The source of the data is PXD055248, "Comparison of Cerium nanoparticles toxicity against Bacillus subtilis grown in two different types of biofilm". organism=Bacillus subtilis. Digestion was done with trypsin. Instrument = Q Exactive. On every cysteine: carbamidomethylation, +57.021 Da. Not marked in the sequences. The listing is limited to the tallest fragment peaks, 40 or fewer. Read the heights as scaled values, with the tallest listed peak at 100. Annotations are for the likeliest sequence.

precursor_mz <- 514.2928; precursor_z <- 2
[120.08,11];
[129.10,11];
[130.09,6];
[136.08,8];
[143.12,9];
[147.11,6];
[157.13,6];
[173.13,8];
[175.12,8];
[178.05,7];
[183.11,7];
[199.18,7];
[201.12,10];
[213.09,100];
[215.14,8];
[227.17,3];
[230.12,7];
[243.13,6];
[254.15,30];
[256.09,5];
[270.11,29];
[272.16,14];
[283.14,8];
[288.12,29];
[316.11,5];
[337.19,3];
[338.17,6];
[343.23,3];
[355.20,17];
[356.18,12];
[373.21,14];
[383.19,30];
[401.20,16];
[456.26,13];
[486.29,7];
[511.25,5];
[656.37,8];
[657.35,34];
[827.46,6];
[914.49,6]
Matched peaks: y(1) +K at 147.11 | y(6) at 657.35 | y(8) +AV at 827.46 | y(9) +S at 914.49 | b(2) +LS at 201.12 | b(3) +A at 272.16 | y(1)-18 at 129.10 | y(1)-17 at 130.09 | b(2)-18 at 183.11 | b(3)-18 at 254.15 | a(2) at 173.13 | internal PANID at 511.25
Best hit: LSAVPANIDK
Confidence: firm, 99%
Also possible: none
Modifications: none | Calculated mass: 1026.5710 Da | Error: +0.1 ppm | Matched intensity: 27% | Bonds covered: 5 of 9